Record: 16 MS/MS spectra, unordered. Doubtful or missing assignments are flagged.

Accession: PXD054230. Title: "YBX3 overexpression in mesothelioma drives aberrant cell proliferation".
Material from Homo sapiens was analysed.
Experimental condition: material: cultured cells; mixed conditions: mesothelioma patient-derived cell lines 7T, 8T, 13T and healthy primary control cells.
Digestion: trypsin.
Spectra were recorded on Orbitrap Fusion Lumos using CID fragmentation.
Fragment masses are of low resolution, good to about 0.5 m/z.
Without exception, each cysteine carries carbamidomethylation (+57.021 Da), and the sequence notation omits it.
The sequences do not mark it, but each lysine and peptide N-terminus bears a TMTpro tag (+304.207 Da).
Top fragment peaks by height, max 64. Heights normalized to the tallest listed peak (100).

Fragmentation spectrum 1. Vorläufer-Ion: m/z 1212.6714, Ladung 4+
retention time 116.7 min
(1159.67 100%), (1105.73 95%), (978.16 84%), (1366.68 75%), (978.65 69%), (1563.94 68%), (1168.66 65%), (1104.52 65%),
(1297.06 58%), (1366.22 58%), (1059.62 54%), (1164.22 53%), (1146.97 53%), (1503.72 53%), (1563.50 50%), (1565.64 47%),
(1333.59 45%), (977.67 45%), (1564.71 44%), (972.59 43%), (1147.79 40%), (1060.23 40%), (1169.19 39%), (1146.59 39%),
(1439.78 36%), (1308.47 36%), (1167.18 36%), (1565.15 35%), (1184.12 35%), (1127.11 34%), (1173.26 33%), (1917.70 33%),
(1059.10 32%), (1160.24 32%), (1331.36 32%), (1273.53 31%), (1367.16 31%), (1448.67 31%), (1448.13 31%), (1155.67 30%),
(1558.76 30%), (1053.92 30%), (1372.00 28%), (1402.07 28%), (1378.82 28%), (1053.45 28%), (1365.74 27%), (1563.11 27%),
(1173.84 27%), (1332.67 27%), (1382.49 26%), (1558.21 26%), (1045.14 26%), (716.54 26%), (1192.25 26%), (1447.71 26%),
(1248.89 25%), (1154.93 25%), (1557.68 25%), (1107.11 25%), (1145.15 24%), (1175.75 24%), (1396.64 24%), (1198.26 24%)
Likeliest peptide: LNLAFVANLFNKYPALTKPENQDIDWTLLEGETR via the M+1 peak (0.85)
Molecular formula: C204[13C]21H352N48[15N]6O63
Backbone bonds with an ion: 8 of 33
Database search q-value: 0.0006
Peak annotations: y9 = 1104.52, y11 = 1332.67, y12 = 1447.71, y21(2+) = 1365.74, b4 = 716.54, b12(2+) = 977.67, b13(2+) = 1059.10, b20(3+) = 1053.45, b33(3+) = 1558.21, y13-18 = 1557.68, y13-17 = 1558.76

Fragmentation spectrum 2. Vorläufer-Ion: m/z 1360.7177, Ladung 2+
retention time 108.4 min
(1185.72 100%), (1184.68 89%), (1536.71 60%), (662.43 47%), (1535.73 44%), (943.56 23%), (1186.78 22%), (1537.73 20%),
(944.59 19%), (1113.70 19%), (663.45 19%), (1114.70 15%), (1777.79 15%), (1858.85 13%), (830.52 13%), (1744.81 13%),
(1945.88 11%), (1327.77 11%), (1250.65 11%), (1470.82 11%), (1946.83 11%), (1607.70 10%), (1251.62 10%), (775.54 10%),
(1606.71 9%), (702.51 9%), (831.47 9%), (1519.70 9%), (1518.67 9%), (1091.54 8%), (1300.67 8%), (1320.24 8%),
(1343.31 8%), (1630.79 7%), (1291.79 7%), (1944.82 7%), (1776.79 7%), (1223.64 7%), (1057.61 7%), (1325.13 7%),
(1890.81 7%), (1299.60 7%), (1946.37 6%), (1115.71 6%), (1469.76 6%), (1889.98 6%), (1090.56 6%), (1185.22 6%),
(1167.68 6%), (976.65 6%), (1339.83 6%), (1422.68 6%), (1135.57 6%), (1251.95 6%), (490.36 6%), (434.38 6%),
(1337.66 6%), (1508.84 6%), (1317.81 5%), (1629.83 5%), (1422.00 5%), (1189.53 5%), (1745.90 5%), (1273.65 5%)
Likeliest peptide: ELDLSNNCLGDAGILQLVESVR via the M+1 peak (0.75); alternatively ELDLSNN[Deamidated]CLGDAGILQLVESVR (0.20)
The extra dalton could be deamidation or an isotope peak.
Peak annotations, taking the likeliest candidate: y4 = 490.36, y6 = 702.51, y7 = 830.52, y8 = 943.56, y10 = 1113.70, y11 = 1184.68, y14 = 1469.76, y15 = 1629.83, b1 = 434.38, b3 = 662.43, b4 = 775.54, b6 = 976.65, b7 = 1090.56, b8 = 1250.65, b11 = 1535.73, b12 = 1606.71, b14 = 1776.79, b15 = 1889.98, y11-17 = 1167.68, y13-17 = 1339.83, b11-17 = 1518.67, b3 13C = 663.45, y10 13C = 1114.70, b8 13C = 1251.62, b11-17 13C = 1519.70, b12 13C = 1607.70, b15 13C = 1890.81

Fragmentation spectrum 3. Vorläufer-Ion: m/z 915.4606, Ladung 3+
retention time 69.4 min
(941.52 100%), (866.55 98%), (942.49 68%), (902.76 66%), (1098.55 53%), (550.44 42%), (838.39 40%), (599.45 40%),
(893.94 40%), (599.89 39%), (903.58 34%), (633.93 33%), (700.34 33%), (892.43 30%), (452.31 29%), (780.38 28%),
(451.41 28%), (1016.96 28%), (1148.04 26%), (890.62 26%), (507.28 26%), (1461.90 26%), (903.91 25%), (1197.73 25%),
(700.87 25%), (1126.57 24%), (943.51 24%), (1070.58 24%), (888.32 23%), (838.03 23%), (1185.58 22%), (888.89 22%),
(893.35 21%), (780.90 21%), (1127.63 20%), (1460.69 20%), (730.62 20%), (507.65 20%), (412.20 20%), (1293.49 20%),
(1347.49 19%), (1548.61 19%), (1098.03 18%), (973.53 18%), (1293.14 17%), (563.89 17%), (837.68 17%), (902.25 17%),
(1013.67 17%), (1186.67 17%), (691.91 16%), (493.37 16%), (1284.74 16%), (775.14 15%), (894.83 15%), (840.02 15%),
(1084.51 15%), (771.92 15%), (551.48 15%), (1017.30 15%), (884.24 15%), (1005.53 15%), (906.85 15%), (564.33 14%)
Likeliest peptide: QAHLCVLASN[Deamidated]CDEPMYVK (0.95)
Molecular formula: C106[13C]14H192N26[15N]4O36S3
Backbone bonds with an ion: 11 of 17
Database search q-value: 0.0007
Peak annotations: y1 = 451.41, y2 = 550.44, y5 = 941.52, y6 = 1070.58, y7 = 1185.58, y9 = 1460.69, y12(2+) = 866.55, b6 = 1013.67, b6(2+) = 507.28, b7 = 1126.57, b7(2+) = 563.89, b8 = 1197.73, b8(2+) = 599.45, b9 = 1284.74, b10(2+) = 700.34, b11(2+) = 780.38, b12(2+) = 838.39, b13(2+) = 902.76, b15(2+) = 1016.96, b16(2+) = 1098.03, b9-18(2+) = 633.93, y2 13C = 551.48, y5 13C = 942.49, b7 13C = 1127.63, y7 13C = 1186.67

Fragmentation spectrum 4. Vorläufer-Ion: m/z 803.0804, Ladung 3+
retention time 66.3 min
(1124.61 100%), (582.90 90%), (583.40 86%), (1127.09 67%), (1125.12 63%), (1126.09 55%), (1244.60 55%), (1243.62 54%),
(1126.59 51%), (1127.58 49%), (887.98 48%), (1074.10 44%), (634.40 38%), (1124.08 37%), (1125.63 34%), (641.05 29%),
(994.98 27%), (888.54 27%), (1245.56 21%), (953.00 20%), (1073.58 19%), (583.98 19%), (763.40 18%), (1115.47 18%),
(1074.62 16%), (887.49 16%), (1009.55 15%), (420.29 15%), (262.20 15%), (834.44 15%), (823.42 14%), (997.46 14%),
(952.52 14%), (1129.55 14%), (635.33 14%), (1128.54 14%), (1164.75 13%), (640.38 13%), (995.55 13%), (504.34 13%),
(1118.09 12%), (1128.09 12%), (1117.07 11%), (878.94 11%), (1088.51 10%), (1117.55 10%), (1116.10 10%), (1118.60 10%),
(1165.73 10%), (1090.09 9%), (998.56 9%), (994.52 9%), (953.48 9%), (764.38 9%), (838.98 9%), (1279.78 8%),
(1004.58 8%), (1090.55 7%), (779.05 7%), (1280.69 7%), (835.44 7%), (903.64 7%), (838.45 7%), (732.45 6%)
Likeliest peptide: DVDEAYMN[Deamidated]KVELESR (0.99)
Molecular formula: C91[13C]14H169N21[15N]4O36S
Backbone bonds with an ion: 11 of 14
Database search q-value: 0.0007
Peak annotations: y2 = 262.20, y4 = 504.34, y6 = 732.45, y7 = 1164.75, y7(2+) = 582.90, y8 = 1279.78, y8(2+) = 640.38, y11(2+) = 823.42, y12(2+) = 887.49, y14(2+) = 994.98, b1 = 420.29, b3 = 634.40, b4 = 763.40, b5 = 834.44, b6 = 997.46, b8 = 1243.62, b9(2+) = 838.45, b11(2+) = 952.52, b13(2+) = 1073.58, b14(2+) = 1117.07, b3 13C = 635.33, b4 13C = 764.38, b5 13C = 835.44, b6 13C = 998.56, y7 13C = 1165.73, y8 13C = 1280.69

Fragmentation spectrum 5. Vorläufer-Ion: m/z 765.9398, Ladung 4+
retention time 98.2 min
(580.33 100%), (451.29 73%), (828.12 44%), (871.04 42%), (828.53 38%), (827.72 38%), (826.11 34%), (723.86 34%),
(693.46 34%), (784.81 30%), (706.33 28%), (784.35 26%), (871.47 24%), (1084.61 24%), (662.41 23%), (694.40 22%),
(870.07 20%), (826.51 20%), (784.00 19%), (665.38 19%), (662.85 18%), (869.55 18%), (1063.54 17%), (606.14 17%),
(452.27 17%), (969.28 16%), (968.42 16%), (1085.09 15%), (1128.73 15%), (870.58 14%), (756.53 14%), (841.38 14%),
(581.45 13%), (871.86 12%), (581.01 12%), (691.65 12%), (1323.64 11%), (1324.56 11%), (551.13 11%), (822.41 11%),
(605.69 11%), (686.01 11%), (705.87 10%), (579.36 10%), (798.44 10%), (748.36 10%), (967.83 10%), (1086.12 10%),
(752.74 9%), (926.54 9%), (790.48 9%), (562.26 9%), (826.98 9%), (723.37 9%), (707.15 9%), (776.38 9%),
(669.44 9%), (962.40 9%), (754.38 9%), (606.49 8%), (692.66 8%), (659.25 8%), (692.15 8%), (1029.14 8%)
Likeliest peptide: VNFPEN[Deamidated]GFLSPDKLSLLEK (0.85)
Molecular formula: C123[13C]21H229N25[15N]6O40
Backbone bonds with an ion: 10 of 18
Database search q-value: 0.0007
Peak annotations: y1 = 451.29, y2 = 580.33, y3 = 693.46, y9(2+) = 826.11, y10(2+) = 869.55, y11(2+) = 926.54, b3 = 665.38, b7 = 1063.54, b9 = 1323.64, b9(2+) = 662.41, b10(2+) = 706.33, b11(2+) = 754.38, b14(2+) = 1084.61, y1 13C = 452.27, b9 13C = 1324.56

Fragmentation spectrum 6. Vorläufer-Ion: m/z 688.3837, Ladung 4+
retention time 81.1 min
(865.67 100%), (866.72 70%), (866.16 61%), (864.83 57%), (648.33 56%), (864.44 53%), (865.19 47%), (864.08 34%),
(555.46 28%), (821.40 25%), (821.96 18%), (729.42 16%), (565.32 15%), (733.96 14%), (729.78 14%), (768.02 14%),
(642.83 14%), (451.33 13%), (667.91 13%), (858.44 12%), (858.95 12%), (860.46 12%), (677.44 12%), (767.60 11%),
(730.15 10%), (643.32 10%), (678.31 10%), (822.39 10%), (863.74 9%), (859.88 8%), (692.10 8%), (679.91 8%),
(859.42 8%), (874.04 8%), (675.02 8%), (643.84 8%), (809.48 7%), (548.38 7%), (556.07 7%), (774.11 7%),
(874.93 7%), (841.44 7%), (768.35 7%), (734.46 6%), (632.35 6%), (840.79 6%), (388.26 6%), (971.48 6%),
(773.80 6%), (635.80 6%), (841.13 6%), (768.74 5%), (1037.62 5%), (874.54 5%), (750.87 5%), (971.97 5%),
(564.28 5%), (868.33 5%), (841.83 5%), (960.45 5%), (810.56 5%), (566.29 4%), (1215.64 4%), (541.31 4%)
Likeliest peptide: MQLKPMEINPEMLNK plus a sodium ion in place of a proton (+21.982 Da), site not determined (0.40)
Peak annotations: y1 = 451.33, y2 = 565.32, y4 = 809.48, y5 = 960.45, y8(2+) = 642.83, y11(2+) = 821.40, b2 = 564.28, b3 = 677.44, b4(2+) = 555.46, b7(2+) = 733.96, b11(2+) = 971.48, y2-17 = 548.38, y2 13C = 566.29, y4 13C = 810.56

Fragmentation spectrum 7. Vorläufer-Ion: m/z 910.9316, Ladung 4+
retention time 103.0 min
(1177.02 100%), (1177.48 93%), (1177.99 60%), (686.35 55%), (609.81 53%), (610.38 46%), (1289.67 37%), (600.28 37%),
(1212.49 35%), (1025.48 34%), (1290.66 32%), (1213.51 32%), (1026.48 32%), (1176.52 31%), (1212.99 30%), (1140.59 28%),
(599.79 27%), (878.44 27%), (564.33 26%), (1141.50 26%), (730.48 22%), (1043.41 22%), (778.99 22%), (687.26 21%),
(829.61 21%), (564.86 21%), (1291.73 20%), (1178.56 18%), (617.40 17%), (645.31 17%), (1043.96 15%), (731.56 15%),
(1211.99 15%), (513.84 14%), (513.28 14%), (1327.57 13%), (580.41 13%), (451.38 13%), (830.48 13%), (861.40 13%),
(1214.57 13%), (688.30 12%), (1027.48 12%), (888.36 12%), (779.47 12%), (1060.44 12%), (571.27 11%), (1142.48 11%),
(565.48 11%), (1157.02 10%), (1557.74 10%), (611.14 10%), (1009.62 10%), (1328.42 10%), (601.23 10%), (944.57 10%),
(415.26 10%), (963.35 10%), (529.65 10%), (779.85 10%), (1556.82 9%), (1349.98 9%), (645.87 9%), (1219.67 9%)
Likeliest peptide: ALGALVDNCAPGLCPDWEAWDPNQPVEN[Deamidated]AR (0.80)
Peak annotations: y6 = 686.35, y9 = 1025.48, y9(2+) = 513.28, y10 = 1140.59, y16(2+) = 963.35, y17(2+) = 1043.41, y20(2+) = 1176.52, y21(2+) = 1212.49, b4 = 617.40, b5 = 730.48, b6 = 829.61, b7 = 944.57, b9(2+) = 609.81, b10 = 1289.67, b13 = 1556.82, y6 13C = 687.26, b6 13C = 830.48, b10 13C = 1290.66, b13 13C = 1557.74

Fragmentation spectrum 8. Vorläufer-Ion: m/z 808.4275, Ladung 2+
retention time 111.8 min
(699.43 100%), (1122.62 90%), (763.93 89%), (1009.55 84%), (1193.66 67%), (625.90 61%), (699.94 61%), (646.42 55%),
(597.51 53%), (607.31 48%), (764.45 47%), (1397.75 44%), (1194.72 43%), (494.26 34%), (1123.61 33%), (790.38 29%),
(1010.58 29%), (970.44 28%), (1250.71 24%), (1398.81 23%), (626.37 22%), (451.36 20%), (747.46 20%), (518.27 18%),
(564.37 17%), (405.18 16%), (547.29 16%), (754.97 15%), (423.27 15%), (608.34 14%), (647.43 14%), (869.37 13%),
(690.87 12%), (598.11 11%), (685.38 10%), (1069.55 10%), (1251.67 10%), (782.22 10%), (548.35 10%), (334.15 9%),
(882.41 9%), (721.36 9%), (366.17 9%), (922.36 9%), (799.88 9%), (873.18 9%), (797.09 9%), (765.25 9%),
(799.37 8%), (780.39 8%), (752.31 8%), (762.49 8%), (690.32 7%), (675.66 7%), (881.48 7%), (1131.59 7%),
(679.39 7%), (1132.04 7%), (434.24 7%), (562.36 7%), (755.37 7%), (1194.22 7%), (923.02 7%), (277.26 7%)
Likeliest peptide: EIVTN[Deamidated]FLAGFEA (0.90)
Molecular formula: C69[13C]7H115N13[15N]2O23
Backbone bonds with an ion: 9 of 11
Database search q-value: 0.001
Peak annotations: y3 = 366.17, y4 = 423.27, y5 = 494.26, y6 = 607.31, y8 = 869.37, y9 = 970.44, y10 = 1069.55, b1 = 434.24, b2 = 547.29, b3 = 646.42, b4 = 747.46, b6 = 1009.55, b7 = 1122.62, b8 = 1193.66, b9 = 1250.71, b10 = 1397.75, y4-18 = 405.18, prec-18(2+) = 799.37, y6 13C = 608.34, b3 13C = 647.43, b6 13C = 1010.58, b7 13C = 1123.61, b9 13C = 1251.67, b10 13C = 1398.81

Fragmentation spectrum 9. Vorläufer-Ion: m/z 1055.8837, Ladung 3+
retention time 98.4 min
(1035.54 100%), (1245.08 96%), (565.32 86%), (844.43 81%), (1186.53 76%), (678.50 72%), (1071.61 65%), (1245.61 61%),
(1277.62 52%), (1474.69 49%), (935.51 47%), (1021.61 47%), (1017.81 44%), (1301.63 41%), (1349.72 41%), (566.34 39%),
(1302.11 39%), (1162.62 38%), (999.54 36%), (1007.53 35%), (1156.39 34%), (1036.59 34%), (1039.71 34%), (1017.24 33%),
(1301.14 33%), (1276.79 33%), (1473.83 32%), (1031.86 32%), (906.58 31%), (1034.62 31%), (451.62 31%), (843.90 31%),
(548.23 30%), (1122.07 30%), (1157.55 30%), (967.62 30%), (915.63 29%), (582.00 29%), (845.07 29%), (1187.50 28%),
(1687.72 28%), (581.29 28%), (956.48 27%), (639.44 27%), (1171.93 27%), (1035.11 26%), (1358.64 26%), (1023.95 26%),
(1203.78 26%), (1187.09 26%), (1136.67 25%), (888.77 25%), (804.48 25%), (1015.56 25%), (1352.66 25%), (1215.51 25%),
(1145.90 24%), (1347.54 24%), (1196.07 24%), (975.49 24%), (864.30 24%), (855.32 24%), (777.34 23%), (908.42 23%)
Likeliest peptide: LTQTS[Phospho]STEQLNVLETETEVLNK (0.30); alternatively LTQTSS[Phospho]TEQLNVLETETEVLNK (0.30); alternatively LT[Phospho]QTSSTEQLNVLETETEVLNK (0.15); alternatively LTQT[Phospho]SSTEQLNVLETETEVLNK (0.10)
The site of the modification is ambiguous.
Peak annotations, taking the likeliest candidate: y2 = 565.32, y3 = 678.50, y4 = 777.34, y5 = 906.58, y6 = 1007.53, y7 = 1136.67, y14(2+) = 967.62, y15(2+) = 1031.86, b10 = 1473.83, b12(2+) = 843.90, b15(2+) = 1015.56, b19(2+) = 1245.08, b20(2+) = 1301.63, b21(2+) = 1358.64, b8-17 = 1215.51, b18-98(2+) = 1145.90, b19-98(2+) = 1196.07, b5 or b14-98(2+) = 915.63, y2 13C = 566.34

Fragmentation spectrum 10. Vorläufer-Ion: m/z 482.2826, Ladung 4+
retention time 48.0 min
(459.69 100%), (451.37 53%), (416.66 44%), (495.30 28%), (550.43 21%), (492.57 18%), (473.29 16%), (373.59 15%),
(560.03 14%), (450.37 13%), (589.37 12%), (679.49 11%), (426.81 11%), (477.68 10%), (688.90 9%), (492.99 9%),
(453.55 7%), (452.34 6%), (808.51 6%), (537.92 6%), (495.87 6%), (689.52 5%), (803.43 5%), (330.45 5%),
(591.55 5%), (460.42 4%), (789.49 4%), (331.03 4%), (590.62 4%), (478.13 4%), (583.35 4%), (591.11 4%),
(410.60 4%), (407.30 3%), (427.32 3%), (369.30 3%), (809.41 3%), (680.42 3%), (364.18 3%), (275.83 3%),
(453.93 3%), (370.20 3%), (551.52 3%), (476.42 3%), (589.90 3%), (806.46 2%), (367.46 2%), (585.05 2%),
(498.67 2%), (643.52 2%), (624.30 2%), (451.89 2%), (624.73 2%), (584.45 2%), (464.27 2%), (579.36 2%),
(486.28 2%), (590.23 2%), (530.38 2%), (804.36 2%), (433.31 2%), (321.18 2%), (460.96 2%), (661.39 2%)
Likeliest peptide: KN[Deamidated]HEEEVK (0.99)
Molecular formula: C66[13C]21H143N15[15N]6O26
Backbone bonds with an ion: 6 of 7
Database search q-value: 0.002
Peak annotations: y1 = 451.37, y2 = 550.43, y3 = 679.49, y4 = 808.51, y6(2+) = 537.92, b2(2+) = 426.81, b3(2+) = 495.30, b4(2+) = 560.03, b5(3+) = 416.66, b6(2+) = 688.90, b6(3+) = 459.69, b7(3+) = 492.99, y2 13C = 551.52, y3 13C = 680.42, y4 13C = 809.41

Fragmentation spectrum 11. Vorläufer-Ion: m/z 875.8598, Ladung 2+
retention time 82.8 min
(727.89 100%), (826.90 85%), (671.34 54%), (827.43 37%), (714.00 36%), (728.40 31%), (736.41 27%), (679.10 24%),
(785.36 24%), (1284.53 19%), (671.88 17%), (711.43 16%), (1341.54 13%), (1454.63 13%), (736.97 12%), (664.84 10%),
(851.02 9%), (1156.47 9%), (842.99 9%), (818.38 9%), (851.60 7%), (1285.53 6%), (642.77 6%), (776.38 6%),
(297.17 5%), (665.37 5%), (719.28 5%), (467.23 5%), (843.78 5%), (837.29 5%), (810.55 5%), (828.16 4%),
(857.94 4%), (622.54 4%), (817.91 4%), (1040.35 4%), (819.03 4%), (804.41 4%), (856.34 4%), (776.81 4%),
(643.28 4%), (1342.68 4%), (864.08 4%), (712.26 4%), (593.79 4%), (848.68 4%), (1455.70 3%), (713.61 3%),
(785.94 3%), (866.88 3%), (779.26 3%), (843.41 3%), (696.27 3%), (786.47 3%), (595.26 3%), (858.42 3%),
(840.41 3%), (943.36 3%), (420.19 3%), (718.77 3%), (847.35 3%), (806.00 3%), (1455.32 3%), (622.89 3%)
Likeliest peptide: DYQYS[Phospho]DQGIDY (0.99)
Molecular formula: C68[13C]7H105N14[15N]2O30P
Backbone bonds with an ion: 6 of 10
Peak annotations: y2 = 297.17, y4 = 467.23, y5 = 595.26, y8 = 1040.35, b1 = 420.19, b3 = 711.43, b6 = 1156.47, b7 = 1284.53, b8 = 1341.54, b9 = 1454.63, y7-98 = 779.26, b4-18 = 856.34, b5-98 = 943.36, prec-98(2+) = 826.90, prec-18(2+) = 866.88, b3 13C = 712.26, b7 13C = 1285.53, b8 13C = 1342.68

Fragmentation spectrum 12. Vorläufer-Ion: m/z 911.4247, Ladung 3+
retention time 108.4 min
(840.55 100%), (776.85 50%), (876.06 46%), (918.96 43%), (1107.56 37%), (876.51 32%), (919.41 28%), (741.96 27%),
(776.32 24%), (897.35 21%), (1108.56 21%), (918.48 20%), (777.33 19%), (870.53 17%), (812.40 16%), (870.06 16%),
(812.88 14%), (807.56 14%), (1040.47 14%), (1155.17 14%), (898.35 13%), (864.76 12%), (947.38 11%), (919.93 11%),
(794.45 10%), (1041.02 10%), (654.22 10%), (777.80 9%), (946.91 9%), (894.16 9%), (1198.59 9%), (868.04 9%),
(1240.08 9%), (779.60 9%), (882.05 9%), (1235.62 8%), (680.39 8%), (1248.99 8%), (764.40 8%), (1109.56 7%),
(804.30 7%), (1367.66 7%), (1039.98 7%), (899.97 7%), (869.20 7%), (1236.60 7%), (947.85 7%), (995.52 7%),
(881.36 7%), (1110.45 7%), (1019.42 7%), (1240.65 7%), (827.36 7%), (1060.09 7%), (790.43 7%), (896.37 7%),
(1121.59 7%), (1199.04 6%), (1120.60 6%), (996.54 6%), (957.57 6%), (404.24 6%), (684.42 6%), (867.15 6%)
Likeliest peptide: VYINYYDMN[Deamidated]AANVGWNNSTFA (0.25); alternatively VYINYYDMNAANVGWNN[Deamidated]STFA (0.10); alternatively VYIN[Deamidated]YYDMNAANVGWNNSTFA (0.10); alternatively VYINYYDMNAANVGWN[Deamidated]NSTFA (0.10)
The site of the modification is ambiguous.
Peak annotations, taking the likeliest candidate: y8 = 896.37, y9 = 995.52, b1 = 404.24, b3 = 680.39, b4 = 794.45, b5 = 957.57, b6 = 1120.60, b7 = 1235.62, b10(2+) = 776.85, b11(2+) = 812.40, b13(2+) = 918.96, b14(2+) = 947.38, b15(2+) = 1040.47, b7 13C = 1236.60

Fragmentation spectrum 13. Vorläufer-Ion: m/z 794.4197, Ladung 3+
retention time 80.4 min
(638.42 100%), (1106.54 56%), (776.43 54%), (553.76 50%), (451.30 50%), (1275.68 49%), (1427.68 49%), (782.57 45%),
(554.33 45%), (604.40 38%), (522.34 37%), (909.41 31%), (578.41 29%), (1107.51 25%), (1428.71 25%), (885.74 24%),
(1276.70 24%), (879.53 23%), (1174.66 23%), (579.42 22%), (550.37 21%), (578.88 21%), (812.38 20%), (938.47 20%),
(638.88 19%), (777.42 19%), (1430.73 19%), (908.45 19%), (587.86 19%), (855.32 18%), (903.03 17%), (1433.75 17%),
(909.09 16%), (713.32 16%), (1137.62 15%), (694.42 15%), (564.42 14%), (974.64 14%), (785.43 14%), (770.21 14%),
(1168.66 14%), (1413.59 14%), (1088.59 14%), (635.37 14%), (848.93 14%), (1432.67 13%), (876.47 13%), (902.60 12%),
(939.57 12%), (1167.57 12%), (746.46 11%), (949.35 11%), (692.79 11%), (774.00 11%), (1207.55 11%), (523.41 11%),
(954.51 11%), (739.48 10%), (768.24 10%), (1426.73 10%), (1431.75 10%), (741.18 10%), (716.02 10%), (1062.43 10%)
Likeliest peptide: CIPALDSLTPAN[Deamidated]EDQK (0.95)
Molecular formula: C90[13C]14H171N21[15N]4O35S
Backbone bonds with an ion: 9 of 15
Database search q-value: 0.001
Peak annotations: y1 = 451.30, y2 = 579.42, y3 = 694.42, y5 = 938.47, y7 = 1106.54, y7(2+) = 553.76, y8 = 1207.55, y8(2+) = 604.40, y14(2+) = 902.60, b2 = 578.41, b4 = 746.46, b6 = 974.64, b8 = 1174.66, b8(2+) = 587.86, b9 = 1275.68, b9(2+) = 638.42, y7-18 = 1088.59, b8-18(2+) = 578.88, a2 = 550.37, y5 13C = 939.57, y7 13C = 1107.51, b9 13C = 1276.70

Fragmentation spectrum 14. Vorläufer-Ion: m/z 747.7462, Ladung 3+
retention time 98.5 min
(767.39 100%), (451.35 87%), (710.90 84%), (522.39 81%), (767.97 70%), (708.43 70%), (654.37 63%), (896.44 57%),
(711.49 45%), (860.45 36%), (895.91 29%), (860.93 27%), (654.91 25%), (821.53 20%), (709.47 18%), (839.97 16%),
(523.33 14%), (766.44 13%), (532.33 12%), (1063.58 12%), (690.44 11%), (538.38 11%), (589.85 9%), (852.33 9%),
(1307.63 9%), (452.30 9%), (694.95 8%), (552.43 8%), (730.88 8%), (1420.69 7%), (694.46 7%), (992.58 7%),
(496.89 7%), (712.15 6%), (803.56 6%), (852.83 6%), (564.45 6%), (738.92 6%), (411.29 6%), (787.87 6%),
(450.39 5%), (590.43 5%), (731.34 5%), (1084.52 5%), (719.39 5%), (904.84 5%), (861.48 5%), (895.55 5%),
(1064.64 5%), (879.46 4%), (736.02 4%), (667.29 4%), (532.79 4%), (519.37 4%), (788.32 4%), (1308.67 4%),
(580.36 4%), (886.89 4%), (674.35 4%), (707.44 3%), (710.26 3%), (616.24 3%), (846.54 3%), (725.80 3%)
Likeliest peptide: TIAECLADELIN[Deamidated]AAK (0.98)
Molecular formula: C85[13C]14H167N19[15N]4O32S
Backbone bonds with an ion: 10 of 14
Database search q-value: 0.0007
Peak annotations: y1 = 451.35, y2 = 522.39, y4 = 708.43, y5 = 821.53, y5(2+) = 411.29, b2 = 519.37, b3 = 590.43, b4 = 719.39, b5 = 879.46, b6 = 992.58, b9 = 1307.63, b9(2+) = 654.37, b10 = 1420.69, b10(2+) = 710.90, b11(2+) = 767.39, b13(2+) = 860.45, b14(2+) = 896.44, y4-18 = 690.44, y5-18 = 803.56, y7(2+) or b7(2+) = 532.33, y8(2+) or b8(2+) = 589.85, b7 or y7 = 1063.58, y1 13C = 452.30, y2 13C = 523.33, y4 13C = 709.47, b9 13C = 1308.67

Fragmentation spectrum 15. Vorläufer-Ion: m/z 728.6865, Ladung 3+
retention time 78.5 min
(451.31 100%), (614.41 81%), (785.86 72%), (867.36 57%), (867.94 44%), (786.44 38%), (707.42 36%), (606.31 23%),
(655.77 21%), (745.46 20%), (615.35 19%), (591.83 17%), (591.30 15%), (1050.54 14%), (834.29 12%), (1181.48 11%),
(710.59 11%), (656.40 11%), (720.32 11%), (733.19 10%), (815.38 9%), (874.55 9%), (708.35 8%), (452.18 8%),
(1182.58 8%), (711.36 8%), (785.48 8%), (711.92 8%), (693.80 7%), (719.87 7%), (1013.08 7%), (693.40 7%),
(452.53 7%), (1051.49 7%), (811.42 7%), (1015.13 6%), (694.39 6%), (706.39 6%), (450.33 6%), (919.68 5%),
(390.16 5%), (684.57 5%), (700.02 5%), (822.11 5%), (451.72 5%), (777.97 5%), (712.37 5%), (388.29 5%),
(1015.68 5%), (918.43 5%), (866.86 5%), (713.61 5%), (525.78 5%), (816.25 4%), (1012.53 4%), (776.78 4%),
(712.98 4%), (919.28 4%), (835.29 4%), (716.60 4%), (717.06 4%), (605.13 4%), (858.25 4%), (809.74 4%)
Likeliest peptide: N[Deamidated]SVTPDMMEEMYK (0.95)
Molecular formula: C81[13C]14H152N16[15N]4O31S3
Backbone bonds with an ion: 8 of 12
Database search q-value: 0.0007
Peak annotations: y1 = 451.31, y2 = 614.41, y3 = 745.46, y4 = 874.55, b3 = 606.31, b4 = 707.42, b7 = 1050.54, b7(2+) = 525.78, b8 = 1181.48, b8(2+) = 591.30, b9(2+) = 655.77, b10(2+) = 720.32, b11(2+) = 785.86, b12(2+) = 867.36, y2 13C = 615.35, b4 13C = 708.35, b7 13C = 1051.49, b8 13C = 1182.58

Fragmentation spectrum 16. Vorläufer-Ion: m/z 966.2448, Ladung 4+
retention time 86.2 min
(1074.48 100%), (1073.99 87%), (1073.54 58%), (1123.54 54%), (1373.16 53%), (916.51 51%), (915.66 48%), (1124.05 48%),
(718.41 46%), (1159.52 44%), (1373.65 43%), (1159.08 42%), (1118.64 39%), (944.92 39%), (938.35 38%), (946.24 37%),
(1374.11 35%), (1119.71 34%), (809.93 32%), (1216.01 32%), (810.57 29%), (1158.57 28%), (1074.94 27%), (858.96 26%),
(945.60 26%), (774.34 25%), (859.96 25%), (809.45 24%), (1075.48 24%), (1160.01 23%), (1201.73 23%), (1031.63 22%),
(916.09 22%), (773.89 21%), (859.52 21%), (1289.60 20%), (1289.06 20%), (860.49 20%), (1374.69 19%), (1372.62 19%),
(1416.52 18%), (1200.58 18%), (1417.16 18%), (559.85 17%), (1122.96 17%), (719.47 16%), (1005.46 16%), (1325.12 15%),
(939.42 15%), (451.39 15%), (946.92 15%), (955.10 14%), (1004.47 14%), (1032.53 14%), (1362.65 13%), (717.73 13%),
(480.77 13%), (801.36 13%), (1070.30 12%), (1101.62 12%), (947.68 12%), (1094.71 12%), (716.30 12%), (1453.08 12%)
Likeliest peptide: VSVQLEASPAFLAVPEKEQETYCICGN[Deamidated]GR (0.70)
Peak annotations: y15(2+) = 1073.99, y15(3+) = 716.30, y16(2+) = 1122.96, y17(2+) = 1158.57, y18(3+) = 810.57, y19(2+) = 1289.06, y21(2+) = 1373.16, y21(3+) = 915.66, y22(2+) = 1416.52, b4 = 718.41, b7 = 1031.63, b8 = 1118.64, b14(2+) = 858.96, y9 or b8-17 = 1101.62, b4 13C = 719.47, b7 13C = 1032.53, b8 13C = 1119.71